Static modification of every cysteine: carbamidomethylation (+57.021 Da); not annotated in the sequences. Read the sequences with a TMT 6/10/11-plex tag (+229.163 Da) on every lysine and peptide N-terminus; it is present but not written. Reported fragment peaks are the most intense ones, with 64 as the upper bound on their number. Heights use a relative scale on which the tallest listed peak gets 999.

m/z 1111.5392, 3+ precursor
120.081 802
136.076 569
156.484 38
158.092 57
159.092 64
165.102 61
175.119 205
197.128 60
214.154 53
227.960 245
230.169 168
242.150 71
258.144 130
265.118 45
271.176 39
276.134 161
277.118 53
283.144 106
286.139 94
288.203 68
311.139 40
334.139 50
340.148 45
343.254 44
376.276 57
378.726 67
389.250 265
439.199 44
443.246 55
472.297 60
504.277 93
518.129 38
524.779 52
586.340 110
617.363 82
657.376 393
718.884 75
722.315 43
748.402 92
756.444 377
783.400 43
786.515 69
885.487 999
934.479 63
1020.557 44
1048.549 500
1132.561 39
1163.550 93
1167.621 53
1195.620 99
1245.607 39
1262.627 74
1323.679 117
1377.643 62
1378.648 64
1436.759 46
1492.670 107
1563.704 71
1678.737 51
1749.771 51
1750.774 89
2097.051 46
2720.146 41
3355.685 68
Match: LENAVEYFQLFADADDVDNWMLDTLR
Probability: 99%
Mods: only the fixed ones | Formula: C147[13C]4H223N34[15N]O48S | Monoisotopic mass: 3331.5910 Da | Precursor error: +1.4 ppm | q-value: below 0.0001 | From protein: Spectrin beta chain (beta-Spec, Q00963) | Taxon: Drosophila melanogaster | Observed mass: 3331.596 Da
Peak identities: y1 at 175.119 | y2 at 288.203 | y3 at 389.250 | y4 at 504.277 | y5 at 617.363 | y6 at 748.402 | y7 at 934.479 | y9 at 1163.550 | y10 at 1262.627 | y11 at 1377.643 | y12 at 1492.670 | y13 at 1563.704 | y14 at 1678.737 | y15 at 1749.771 | b1 at 343.254 | b2 at 472.297 | b3 at 586.340 | b4 at 657.376 | b5 at 756.444 | b6 at 885.487 | b7 at 1048.549 | b8 at 1195.620 | b9 at 1323.679 | b10 at 1436.759 | y1-NH3 at 158.092 | y2-NH3 at 271.176 | a7 at 1020.557 | a8 at 1167.621 | internal-QL-CO at 214.154 | internal-QL at 242.150 | internal-FQ at 276.134 | internal-YF-CO at 283.144 | internal-YF at 311.139 | internal-FAD at 334.139 | internal-YFQ at 439.199 | internal-LDTL at 443.246 | imm(F) at 120.081 | imm(Y) at 136.076 | imm(W) at 159.092 | cleaved tag at 230.169 | y11 13C at 1378.648 | y15 13C at 1750.774

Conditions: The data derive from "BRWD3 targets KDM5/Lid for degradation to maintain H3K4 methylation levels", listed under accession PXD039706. Sample: Drosophila melanogaster. enzyme=trypsin. Instrument = Orbitrap Fusion; fragmentation = HCD.